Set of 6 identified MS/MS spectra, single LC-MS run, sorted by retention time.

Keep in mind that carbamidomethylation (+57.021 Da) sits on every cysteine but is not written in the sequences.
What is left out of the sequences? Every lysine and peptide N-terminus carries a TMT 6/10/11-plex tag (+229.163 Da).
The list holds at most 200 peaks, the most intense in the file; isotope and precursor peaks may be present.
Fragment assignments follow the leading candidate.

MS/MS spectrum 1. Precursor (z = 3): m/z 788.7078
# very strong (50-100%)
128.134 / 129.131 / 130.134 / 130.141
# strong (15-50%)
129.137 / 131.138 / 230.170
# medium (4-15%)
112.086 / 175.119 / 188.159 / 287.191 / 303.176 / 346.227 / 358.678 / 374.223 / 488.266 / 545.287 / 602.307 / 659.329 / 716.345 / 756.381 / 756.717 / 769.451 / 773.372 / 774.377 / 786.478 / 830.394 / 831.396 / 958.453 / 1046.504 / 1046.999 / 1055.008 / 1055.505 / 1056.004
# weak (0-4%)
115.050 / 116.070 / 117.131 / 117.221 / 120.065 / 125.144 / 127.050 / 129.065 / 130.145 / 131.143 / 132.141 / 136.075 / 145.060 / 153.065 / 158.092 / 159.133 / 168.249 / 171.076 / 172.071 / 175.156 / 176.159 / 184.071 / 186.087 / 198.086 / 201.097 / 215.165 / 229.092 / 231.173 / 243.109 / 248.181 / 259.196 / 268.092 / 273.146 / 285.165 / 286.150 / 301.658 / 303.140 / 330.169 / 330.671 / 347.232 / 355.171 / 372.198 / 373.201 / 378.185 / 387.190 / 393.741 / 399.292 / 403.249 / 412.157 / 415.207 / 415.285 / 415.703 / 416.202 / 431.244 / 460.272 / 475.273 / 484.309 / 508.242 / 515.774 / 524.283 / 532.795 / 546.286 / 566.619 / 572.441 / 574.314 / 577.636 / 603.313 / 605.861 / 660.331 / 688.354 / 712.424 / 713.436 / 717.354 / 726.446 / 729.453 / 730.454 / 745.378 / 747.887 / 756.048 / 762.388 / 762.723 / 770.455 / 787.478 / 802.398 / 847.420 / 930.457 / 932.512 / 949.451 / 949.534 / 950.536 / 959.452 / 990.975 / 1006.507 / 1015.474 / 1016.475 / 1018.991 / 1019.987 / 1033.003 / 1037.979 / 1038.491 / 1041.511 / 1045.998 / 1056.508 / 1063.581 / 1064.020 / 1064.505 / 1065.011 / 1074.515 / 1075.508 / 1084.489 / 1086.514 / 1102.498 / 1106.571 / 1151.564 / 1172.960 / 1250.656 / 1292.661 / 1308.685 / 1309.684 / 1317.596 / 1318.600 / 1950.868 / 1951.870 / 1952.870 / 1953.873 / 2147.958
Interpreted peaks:
| m/z | ion |
|---|---|
| 175.119 | y1 |
| 303.176 | y2 |
| 287.191 | b1 |
| 374.223 | b2 |
| 431.244 | b3 |
| 488.266 | b4 |
| 545.287 | b5 |
| 602.307 | b6 |
| 659.329 | b7 |
| 716.345 | b8 |
| 773.372 | b9 |
| 830.394 | b10 |
| 958.453 | b11 |
| 1015.474 | b12 |
| 1102.498 | b13 |
| 1317.596 | b15 |
| 158.092 | y1-NH3 |
| 285.165 | y2-H2O |
| 286.150 | y2-NH3 |
| 372.198 | y3-H3PO4 |
| 729.453 | y4-H3PO4 |
| 786.478 | y5-H3PO4 |
| 393.741 | y5-H3PO4++ |
| 949.534 | y6-H3PO4 |
| 475.273 | y6-H3PO4++ |
| 1063.581 | y7-H3PO4 |
| 1308.685 | y10-H3PO4 |
| 1084.489 | b13-H2O |
| 1046.504 | b20-H3PO4++ |
| 259.196 | a1 |
| 346.227 | a2 |
| 403.249 | a3 |
| 460.272 | a4 |
| 574.314 | a6 |
| 688.354 | a8 |
| 745.378 | a9 |
| 802.398 | a10 |
| 930.457 | a11 |
| 1074.515 | a13 |
| 756.048 | parent-H3PO4+++ |
| 115.050 | GG internal |
| 127.050 | SG-H2O internal |
| 145.060 | SG internal |
| 172.071 | GGG internal |
| 186.087 | GQ internal |
| 229.092 | GGGG internal |
| 243.109 | GGQ internal |
| 415.285 | GK internal |
| 112.086 | imm. R-NH3 |
| 136.075 | imm. Y |
| 230.170 | whole tag |
| 128.134 | tag reporter |
| 129.131 | tag reporter |
| 129.137 | tag reporter |
| 130.134 | tag reporter |
| 130.141 | tag reporter |
| 130.145 | tag reporter |
| 131.138 | tag reporter |
| 131.143 | tag reporter |
| 132.141 | tag reporter 13C |
| 231.173 | whole tag 13C |
| 347.232 | a2 13C |
| 546.286 | b5 13C |
| 603.313 | b6 13C |
| 660.331 | b7 13C |
| 717.354 | b8 13C |
| 730.454 | y4-H3PO4 13C |
| 774.377 | b9 13C |
| 787.478 | y5-H3PO4 13C |
| 831.396 | b10 13C |
| 959.452 | b11 13C |
| 1016.475 | b12 13C |
| 1046.999 | b20-H3PO4++ 13C |
| 1309.684 | y10-H3PO4 13C |
Assignment: GSGGGGGGGGQGSTNYGKS(+79.97)QR
Chance of being right: 0.99
Close rivals: none in contention
Modified residues: phosphorylation on S19
Precursor error: -0.2 ppm
Bonds covered: 16 of 20
Species: Homo sapiens

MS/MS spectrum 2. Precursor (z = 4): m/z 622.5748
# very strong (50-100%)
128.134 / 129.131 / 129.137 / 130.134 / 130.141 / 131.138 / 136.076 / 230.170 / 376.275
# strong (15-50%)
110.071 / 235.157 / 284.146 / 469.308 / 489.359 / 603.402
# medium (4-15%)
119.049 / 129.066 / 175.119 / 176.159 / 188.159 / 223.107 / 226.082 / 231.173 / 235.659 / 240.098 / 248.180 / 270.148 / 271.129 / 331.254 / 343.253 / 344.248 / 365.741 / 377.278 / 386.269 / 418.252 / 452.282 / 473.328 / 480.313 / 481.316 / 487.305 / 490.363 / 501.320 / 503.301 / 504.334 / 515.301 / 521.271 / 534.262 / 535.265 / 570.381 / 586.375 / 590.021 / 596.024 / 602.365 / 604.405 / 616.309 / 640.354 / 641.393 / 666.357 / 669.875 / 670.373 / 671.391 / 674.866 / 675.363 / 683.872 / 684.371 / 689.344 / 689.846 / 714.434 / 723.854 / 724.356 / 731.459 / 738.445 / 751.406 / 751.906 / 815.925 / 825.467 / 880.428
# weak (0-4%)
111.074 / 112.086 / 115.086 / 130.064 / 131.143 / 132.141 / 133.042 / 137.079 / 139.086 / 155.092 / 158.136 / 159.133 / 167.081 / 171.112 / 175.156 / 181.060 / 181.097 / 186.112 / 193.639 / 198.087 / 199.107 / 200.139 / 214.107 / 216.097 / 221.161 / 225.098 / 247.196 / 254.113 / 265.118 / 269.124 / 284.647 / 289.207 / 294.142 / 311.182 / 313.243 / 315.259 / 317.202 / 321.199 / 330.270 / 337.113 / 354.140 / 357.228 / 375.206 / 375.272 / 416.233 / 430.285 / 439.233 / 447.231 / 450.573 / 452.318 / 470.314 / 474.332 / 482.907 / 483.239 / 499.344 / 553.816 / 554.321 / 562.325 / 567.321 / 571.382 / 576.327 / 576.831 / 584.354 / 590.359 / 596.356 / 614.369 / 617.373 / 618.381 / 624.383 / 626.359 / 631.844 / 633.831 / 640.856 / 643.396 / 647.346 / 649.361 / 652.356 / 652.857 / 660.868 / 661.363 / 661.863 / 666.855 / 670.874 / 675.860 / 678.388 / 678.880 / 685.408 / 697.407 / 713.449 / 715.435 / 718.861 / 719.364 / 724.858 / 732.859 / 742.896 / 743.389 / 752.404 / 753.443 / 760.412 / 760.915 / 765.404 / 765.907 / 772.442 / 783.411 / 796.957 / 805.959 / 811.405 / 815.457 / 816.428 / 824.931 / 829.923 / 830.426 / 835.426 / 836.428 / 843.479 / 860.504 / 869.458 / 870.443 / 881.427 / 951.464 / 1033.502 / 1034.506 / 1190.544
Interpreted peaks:
| m/z | ion |
|---|---|
| 376.275 | y1 |
| 489.359 | y2 |
| 603.402 | y3 |
| 731.459 | y4 |
| 860.504 | y5 |
| 386.269 | b1 |
| 193.639 | b1++ |
| 284.146 | b2++ |
| 439.233 | b5++ |
| 689.344 | b10++ |
| 732.859 | b11++ |
| 586.375 | y3-NH3 |
| 713.449 | y4-H2O |
| 714.434 | y4-NH3 |
| 843.479 | y5-NH3 |
| 469.308 | b2-H3PO4 |
| 235.157 | b2-H3PO4++ |
| 576.327 | b9-H3PO4++ |
| 616.309 | b9-H2O++ |
| 640.354 | b10-H3PO4++ |
| 683.872 | b11-H3PO4++ |
| 723.854 | b11-H2O++ |
| 765.404 | b12-H3PO4++ |
| 829.923 | b13-H3PO4++ |
| 171.112 | PT-CO internal |
| 181.097 | PT-H2O internal |
| 198.087 | SQ-H2O internal |
| 199.107 | PT internal |
| 216.097 | SQ internal |
| 311.182 | PGR internal |
| 112.086 | imm. R-NH3 |
| 136.076 | imm. Y |
| 230.170 | whole tag |
| 128.134 | tag reporter |
| 129.131 | tag reporter |
| 129.137 | tag reporter |
| 130.134 | tag reporter |
| 130.141 | tag reporter |
| 131.138 | tag reporter |
| 131.143 | tag reporter |
| 132.141 | tag reporter 13C |
| 137.079 | imm. Y 13C |
| 231.173 | whole tag 13C |
| 235.659 | b2-H3PO4++ 13C |
| 284.647 | b2++ 13C |
| 377.278 | y1 13C |
| 470.314 | b2-H3PO4 13C |
| 490.363 | y2 13C |
| 576.831 | b9-H3PO4++ 13C |
| 604.405 | y3 13C |
| 640.856 | b10-H3PO4++ 13C |
| 684.371 | b11-H3PO4++ 13C |
| 689.846 | b10++ 13C |
| 715.435 | y4-NH3 13C |
| 724.356 | b11-H2O++ 13C |
| 724.858 | b11-H2O++ 13C2 |
| 765.907 | b12-H3PO4++ 13C |
| 830.426 | b13-H3PO4++ 13C |
Assignment: RT(+79.97)PGRPTSSQSYEQNIK
Chance of being right: 0.90
Close rivals: none in contention
Modified residues: phosphorylation on T2
Precursor error: +0.7 ppm
Bonds covered: 10 of 16
Species: Homo sapiens

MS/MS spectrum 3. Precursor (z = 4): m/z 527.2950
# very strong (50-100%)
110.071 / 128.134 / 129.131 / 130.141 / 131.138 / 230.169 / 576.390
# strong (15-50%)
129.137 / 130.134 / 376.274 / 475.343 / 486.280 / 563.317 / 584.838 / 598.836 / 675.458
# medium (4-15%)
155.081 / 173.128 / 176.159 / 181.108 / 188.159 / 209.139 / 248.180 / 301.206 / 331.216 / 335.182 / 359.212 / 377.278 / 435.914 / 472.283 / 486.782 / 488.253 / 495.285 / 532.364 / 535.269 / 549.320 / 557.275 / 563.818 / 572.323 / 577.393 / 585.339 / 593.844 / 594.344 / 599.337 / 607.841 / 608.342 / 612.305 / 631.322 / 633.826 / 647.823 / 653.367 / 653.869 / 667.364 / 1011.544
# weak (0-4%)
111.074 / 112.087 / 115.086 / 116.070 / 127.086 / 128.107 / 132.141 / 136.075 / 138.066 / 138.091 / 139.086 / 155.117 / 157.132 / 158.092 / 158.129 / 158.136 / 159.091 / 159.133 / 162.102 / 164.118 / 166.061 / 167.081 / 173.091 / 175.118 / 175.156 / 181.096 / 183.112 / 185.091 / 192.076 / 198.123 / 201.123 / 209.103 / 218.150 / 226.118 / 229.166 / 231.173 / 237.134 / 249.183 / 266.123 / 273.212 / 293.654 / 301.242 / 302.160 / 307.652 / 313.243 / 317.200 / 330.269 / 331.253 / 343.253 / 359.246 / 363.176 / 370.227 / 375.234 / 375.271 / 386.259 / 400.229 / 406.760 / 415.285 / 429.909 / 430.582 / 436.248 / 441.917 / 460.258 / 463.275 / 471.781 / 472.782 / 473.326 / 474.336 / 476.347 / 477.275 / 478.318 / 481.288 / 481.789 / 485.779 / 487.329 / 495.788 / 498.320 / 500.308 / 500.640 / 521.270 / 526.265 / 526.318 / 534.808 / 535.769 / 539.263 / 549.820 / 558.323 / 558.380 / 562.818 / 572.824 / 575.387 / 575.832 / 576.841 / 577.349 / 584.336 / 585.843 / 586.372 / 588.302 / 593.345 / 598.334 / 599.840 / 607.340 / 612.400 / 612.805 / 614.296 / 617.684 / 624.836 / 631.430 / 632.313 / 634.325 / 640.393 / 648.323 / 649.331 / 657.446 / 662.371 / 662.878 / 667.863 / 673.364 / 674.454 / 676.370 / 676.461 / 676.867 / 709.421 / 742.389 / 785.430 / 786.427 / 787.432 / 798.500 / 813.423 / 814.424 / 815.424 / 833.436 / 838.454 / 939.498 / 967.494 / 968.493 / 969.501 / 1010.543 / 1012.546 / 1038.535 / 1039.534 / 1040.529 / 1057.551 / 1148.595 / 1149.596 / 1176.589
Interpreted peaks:
| m/z | ion |
|---|---|
| 376.274 | y1 |
| 475.343 | y2 |
| 576.390 | y3 |
| 675.458 | y4 |
| 406.760 | y5++ |
| 359.212 | b1 |
| 488.253 | b2 |
| 535.269 | b5++ |
| 612.305 | b7++ |
| 647.823 | b8++ |
| 359.246 | y1-NH3 |
| 558.380 | y3-H2O |
| 657.446 | y4-H2O |
| 557.275 | b3-H3PO4 |
| 614.296 | b4-H3PO4 |
| 486.280 | b5-H3PO4++ |
| 534.808 | b6-H3PO4++ |
| 563.317 | b7-H3PO4++ |
| 598.836 | b8-H3PO4++ |
| 667.364 | b9-H3PO4++ |
| 331.216 | a1 |
| 460.258 | a2 |
| 127.086 | PG-CO internal |
| 155.081 | PG internal |
| 173.128 | VT-CO internal |
| 181.108 | AH-CO internal |
| 183.112 | VT-H2O internal |
| 201.123 | VT internal |
| 209.103 | AH internal |
| 209.139 | HV-CO internal |
| 226.118 | PGA internal |
| 237.134 | HV internal |
| 266.123 | GAH internal |
| 363.176 | PGAH internal |
| 415.285 | GK internal |
| 110.071 | imm. H |
| 230.169 | whole tag |
| 128.134 | tag reporter |
| 129.131 | tag reporter |
| 129.137 | tag reporter |
| 130.134 | tag reporter |
| 130.141 | tag reporter |
| 131.138 | tag reporter |
| 111.074 | imm. H 13C |
| 132.141 | tag reporter 13C |
| 231.173 | whole tag 13C |
| 377.278 | y1 13C |
| 476.347 | y2 13C |
| 486.782 | b5-H3PO4++ 13C |
| 535.769 | b5++ 13C |
| 563.818 | b7-H3PO4++ 13C |
| 577.393 | y3 13C |
| 599.337 | b8-H3PO4++ 13C |
| 599.840 | b8-H3PO4++ 13C2 |
| 612.805 | b7++ 13C |
| 648.323 | b8++ 13C |
| 667.863 | b9-H3PO4++ 13C |
| 676.461 | y4 13C |
Assignment: EES(+79.97)GKPGAHVTVK
Chance of being right: 0.99
Close rivals: none in contention
Modified residues: phosphorylation on S3
Precursor error: +0.9 ppm
Bonds covered: 9 of 12
Species: Homo sapiens

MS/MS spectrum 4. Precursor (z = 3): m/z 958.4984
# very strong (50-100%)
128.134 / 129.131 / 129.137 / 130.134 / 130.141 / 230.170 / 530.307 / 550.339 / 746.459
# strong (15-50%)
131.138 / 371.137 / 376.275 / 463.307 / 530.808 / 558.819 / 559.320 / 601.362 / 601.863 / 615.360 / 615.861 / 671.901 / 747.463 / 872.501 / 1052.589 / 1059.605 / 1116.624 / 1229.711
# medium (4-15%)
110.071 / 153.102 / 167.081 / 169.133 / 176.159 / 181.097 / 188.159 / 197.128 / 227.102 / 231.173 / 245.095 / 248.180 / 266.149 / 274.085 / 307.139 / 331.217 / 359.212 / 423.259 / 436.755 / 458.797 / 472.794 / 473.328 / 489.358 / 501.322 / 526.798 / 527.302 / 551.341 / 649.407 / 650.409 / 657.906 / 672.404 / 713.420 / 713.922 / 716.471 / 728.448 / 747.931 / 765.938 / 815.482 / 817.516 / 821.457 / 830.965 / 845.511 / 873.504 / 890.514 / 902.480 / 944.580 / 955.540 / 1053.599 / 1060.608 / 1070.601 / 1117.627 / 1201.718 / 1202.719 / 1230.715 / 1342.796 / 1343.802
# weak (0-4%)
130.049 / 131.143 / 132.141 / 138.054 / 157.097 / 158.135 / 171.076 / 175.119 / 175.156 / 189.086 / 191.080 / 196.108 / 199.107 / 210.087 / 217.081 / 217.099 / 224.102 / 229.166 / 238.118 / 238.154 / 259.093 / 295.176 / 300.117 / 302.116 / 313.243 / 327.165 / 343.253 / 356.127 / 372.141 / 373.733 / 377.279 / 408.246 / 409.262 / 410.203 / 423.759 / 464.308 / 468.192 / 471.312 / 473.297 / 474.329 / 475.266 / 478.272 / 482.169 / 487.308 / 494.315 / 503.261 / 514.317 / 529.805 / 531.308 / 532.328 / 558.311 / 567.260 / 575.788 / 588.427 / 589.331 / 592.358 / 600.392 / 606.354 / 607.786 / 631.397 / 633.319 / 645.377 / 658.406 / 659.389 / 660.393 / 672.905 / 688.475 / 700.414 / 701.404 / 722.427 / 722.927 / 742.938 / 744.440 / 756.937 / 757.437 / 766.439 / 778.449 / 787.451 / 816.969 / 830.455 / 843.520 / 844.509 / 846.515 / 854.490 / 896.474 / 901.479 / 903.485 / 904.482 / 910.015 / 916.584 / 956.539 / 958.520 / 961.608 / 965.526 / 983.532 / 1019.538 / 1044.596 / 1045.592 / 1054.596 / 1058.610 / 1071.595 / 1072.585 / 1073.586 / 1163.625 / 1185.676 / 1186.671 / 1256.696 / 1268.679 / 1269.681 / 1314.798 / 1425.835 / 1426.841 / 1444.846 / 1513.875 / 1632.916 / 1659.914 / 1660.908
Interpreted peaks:
| m/z | ion |
|---|---|
| 376.275 | y1 |
| 463.307 | y2 |
| 550.339 | y3 |
| 649.407 | y4 |
| 746.459 | y5 |
| 373.733 | y5++ |
| 607.786 | y9++ |
| 359.212 | b1 |
| 716.471 | b2 |
| 845.511 | b3 |
| 423.259 | b3++ |
| 944.580 | b4 |
| 472.794 | b4++ |
| 1059.605 | b5 |
| 530.307 | b5++ |
| 1116.624 | b6 |
| 558.819 | b6++ |
| 1229.711 | b7 |
| 615.360 | b7++ |
| 1342.796 | b8 |
| 671.901 | b8++ |
| 722.427 | b9++ |
| 765.938 | b10++ |
| 1659.914 | b11 |
| 830.455 | b11++ |
| 532.328 | y3-H2O |
| 631.397 | y4-H2O |
| 728.448 | y5-H2O |
| 815.482 | y6-H3PO4 |
| 408.246 | y6-H3PO4++ |
| 872.501 | y7-H3PO4 |
| 436.755 | y7-H3PO4++ |
| 1019.538 | y8-H3PO4 |
| 575.788 | y9-CH4SO++ |
| 606.354 | b7-H2O++ |
| 1425.835 | b9-H2O |
| 713.420 | b9-H2O++ |
| 756.937 | b10-H2O++ |
| 821.457 | b11-H2O++ |
| 331.217 | a1 |
| 688.475 | a2 |
| 817.516 | a3 |
| 916.584 | a4 |
| 1201.718 | a7 |
| 1314.798 | a8 |
| 169.133 | PV-CO internal |
| 171.076 | TS-H2O internal |
| 189.086 | TS internal |
| 197.128 | PV internal |
| 199.107 | EP-CO internal |
| 217.081 | SE internal |
| 217.099 | PM(+15.99)-CO internal |
| 227.102 | EP internal |
| 245.095 | PM(+15.99) internal |
| 302.116 | PM(+15.99)G internal |
| 487.308 | KE internal |
| 701.404 | KEVD internal |
| 230.170 | whole tag |
| 128.134 | tag reporter |
| 129.131 | tag reporter |
| 129.137 | tag reporter |
| 130.134 | tag reporter |
| 130.141 | tag reporter |
| 131.138 | tag reporter |
| 131.143 | tag reporter |
| 132.141 | tag reporter 13C |
| 231.173 | whole tag 13C |
| 377.279 | y1 13C |
| 423.759 | b3++ 13C |
| 464.308 | y2 13C |
| 473.297 | b4++ 13C |
| 530.808 | b5++ 13C |
| 531.308 | b5++ 13C2 |
| 551.341 | y3 13C |
| 559.320 | b6++ 13C |
| 615.861 | b7++ 13C |
| 650.409 | y4 13C |
| 672.404 | b8++ 13C |
| 672.905 | b8++ 13C2 |
| 713.922 | b9-H2O++ 13C |
| 722.927 | b9++ 13C |
| 747.463 | y5 13C |
| 757.437 | b10-H2O++ 13C |
| 766.439 | b10++ 13C |
| 846.515 | b3 13C |
| 873.504 | y7-H3PO4 13C |
| 1060.608 | b5 13C |
| 1117.627 | b6 13C |
| 1202.719 | a7 13C |
| 1230.715 | b7 13C |
| 1343.802 | b8 13C |
| 1426.841 | b9-H2O 13C |
| 1660.908 | b11 13C |
Assignment: EKEVDGLLTSEPM(+15.99)GS(+79.97)PVSSK
Chance of being right: 0.90
Close rivals: EKEVDGLLT(+79.97)SEPM(+15.99)GSPVSSK, 0.05
The doubt is over which residue is modified.
Modified residues: oxidation on M13 and phosphorylation on S15
Precursor error: -0.5 ppm
Bonds covered: 16 of 19
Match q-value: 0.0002
Species: Homo sapiens

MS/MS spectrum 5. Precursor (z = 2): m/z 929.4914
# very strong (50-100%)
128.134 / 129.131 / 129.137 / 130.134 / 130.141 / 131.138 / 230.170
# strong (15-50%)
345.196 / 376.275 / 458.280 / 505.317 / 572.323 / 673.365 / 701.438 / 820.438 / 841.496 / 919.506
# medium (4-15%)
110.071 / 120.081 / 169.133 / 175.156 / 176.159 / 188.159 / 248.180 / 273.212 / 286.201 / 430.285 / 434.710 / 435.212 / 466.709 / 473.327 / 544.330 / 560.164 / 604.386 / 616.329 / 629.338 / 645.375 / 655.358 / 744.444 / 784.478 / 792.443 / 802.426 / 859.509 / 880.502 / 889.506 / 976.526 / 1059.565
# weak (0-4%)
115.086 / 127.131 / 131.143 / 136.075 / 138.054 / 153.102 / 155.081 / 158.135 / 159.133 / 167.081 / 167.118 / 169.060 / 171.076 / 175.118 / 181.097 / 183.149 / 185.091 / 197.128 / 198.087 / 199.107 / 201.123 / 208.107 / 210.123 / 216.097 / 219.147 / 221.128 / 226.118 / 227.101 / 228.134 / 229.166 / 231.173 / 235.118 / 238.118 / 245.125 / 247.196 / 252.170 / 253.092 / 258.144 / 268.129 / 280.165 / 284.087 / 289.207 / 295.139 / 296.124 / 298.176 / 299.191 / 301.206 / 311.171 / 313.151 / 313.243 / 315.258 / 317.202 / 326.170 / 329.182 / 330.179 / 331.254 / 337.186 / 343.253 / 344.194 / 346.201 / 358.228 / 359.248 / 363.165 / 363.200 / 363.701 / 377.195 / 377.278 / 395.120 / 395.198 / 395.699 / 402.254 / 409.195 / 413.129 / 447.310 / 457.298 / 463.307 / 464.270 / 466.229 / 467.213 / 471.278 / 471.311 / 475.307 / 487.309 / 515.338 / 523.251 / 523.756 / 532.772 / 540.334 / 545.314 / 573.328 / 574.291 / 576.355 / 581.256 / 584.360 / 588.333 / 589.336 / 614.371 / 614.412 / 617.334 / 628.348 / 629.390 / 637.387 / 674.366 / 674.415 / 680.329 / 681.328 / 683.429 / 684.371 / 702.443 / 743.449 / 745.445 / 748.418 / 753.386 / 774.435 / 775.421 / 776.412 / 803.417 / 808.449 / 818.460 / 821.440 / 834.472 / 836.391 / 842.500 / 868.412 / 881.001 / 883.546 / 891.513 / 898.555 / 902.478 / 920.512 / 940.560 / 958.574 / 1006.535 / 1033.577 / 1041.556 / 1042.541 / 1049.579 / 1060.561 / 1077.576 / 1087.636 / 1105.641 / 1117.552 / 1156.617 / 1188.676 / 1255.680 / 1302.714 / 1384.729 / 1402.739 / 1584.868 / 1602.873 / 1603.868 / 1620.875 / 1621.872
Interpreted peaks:
| m/z | ion |
|---|---|
| 376.275 | y1 |
| 505.317 | y2 |
| 604.386 | y3 |
| 701.438 | y4 |
| 345.196 | b1 |
| 458.280 | b2 |
| 572.323 | b3 |
| 673.365 | b4 |
| 820.438 | b5 |
| 919.506 | b6 |
| 976.526 | b7 |
| 359.248 | y1-NH3 |
| 487.309 | y2-H2O |
| 683.429 | y4-H2O |
| 784.478 | y5-H3PO4 |
| 841.496 | y6-H3PO4 |
| 940.560 | y7-H3PO4 |
| 1087.636 | y8-H3PO4 |
| 1188.676 | y9-H3PO4 |
| 1302.714 | y10-H3PO4 |
| 655.358 | b4-H2O |
| 802.426 | b5-H2O |
| 803.417 | b5-NH3 |
| 902.478 | b6-NH3 |
| 1059.565 | b8-H3PO4 |
| 1156.617 | b9-H3PO4 |
| 1255.680 | b10-H3PO4 |
| 1384.729 | b11-H3PO4 |
| 317.202 | a1 |
| 430.285 | a2 |
| 544.330 | a3 |
| 645.375 | a4 |
| 792.443 | a5 |
| 891.513 | a6 |
| 880.502 | parent-H3PO4++ |
| 169.133 | PV-CO internal |
| 197.128 | PV internal |
| 198.087 | NT-H2O internal |
| 216.097 | NT internal |
| 228.134 | IN internal |
| 311.171 | INT-H2O internal |
| 326.170 | PVE internal |
| 329.182 | INT internal |
| 363.165 | NTF internal |
| 120.081 | imm. F |
| 230.170 | whole tag |
| 127.131 | tag reporter |
| 128.134 | tag reporter |
| 129.131 | tag reporter |
| 129.137 | tag reporter |
| 130.134 | tag reporter |
| 130.141 | tag reporter |
| 131.138 | tag reporter |
| 131.143 | tag reporter |
| 231.173 | whole tag 13C |
| 346.201 | b1 13C |
| 377.278 | y1 13C |
| 573.328 | b3 13C |
| 674.366 | b4 13C |
| 702.443 | y4 13C |
| 821.440 | b5 13C |
| 842.500 | y6-H3PO4 13C |
| 881.001 | parent-H3PO4++ 13C |
| 920.512 | b6 13C |
| 1060.561 | b8-H3PO4 13C |
Assignment: DINTFVGT(+79.97)PVEK
Chance of being right: 0.99
Close rivals: none in contention
Modified residues: phosphorylation on T8
Precursor error: -0.4 ppm
Bonds covered: 11 of 11
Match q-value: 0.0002
Species: Homo sapiens

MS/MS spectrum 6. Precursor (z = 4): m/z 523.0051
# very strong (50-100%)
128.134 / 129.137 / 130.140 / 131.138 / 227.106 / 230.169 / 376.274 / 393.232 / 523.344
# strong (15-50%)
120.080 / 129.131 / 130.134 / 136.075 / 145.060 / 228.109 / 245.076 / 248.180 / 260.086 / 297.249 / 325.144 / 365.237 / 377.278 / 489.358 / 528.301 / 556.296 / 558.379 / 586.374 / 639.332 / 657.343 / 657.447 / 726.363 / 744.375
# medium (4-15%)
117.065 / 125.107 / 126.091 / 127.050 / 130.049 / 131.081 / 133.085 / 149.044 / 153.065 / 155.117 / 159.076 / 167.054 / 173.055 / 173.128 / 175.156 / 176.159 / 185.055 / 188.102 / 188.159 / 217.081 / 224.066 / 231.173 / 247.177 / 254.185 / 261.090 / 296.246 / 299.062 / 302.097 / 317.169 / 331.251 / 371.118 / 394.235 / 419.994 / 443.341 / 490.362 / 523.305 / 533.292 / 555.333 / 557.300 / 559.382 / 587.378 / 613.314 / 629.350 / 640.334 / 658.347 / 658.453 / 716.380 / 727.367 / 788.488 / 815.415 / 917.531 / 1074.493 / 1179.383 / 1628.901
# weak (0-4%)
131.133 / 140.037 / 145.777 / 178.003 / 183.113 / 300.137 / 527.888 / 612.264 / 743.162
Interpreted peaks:
| m/z | ion |
|---|---|
| 376.274 | y1 |
| 489.358 | y2 |
| 393.232 | b1 |
| 556.296 | b2 |
| 657.343 | b3 |
| 744.375 | b4 |
| 815.415 | b5 |
| 1074.493 | b8 |
| 558.379 | y3-H3PO4 |
| 657.447 | y4-H3PO4 |
| 788.488 | y5-H3PO4 |
| 917.531 | y6-H3PO4 |
| 639.332 | b3-H2O |
| 726.363 | b4-H2O |
| 365.237 | a1 |
| 528.301 | a2 |
| 629.350 | a3 |
| 716.380 | a4 |
| 117.065 | SG-CO internal |
| 127.050 | SG-H2O internal |
| 131.081 | SA-CO internal |
| 145.060 | SG internal |
| 159.076 | SA internal |
| 173.055 | GD internal |
| 217.081 | DE-CO internal |
| 245.076 | DE internal |
| 260.086 | SGD internal |
| 261.090 | EM internal |
| 302.097 | GDE internal |
| 136.075 | imm. Y |
| 230.169 | whole tag |
| 128.134 | tag reporter |
| 129.131 | tag reporter |
| 129.137 | tag reporter |
| 130.134 | tag reporter |
| 130.140 | tag reporter |
| 131.133 | tag reporter |
| 131.138 | tag reporter |
| 231.173 | whole tag 13C |
| 377.278 | y1 13C |
| 394.235 | b1 13C |
| 490.362 | y2 13C |
| 557.300 | b2 13C |
| 559.382 | y3-H3PO4 13C |
| 640.334 | b3-H2O 13C |
| 658.347 | b3 13C |
| 658.453 | y4-H3PO4 13C |
| 727.367 | b4-H2O 13C |
Assignment: YYTSASGDEMVS(+79.97)LK
Chance of being right: 0.99
Close rivals: none in contention
Modified residues: phosphorylation on S12
Precursor error: +1.0 ppm
Bonds covered: 8 of 13
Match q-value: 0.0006
Species: Homo sapiens

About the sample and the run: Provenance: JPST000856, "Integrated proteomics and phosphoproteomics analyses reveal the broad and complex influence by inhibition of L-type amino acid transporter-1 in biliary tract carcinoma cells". The sample was obtained from Homo sapiens. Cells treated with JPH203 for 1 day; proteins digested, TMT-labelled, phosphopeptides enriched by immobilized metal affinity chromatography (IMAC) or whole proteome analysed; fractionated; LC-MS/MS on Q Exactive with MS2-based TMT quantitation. Experimental condition: strain: KKU-100; material: biliary tract cancer cells; extract: IMAC phosphopeptide enrichment. Digestion: trypsin. What were the spectra measured on? Q Exactive.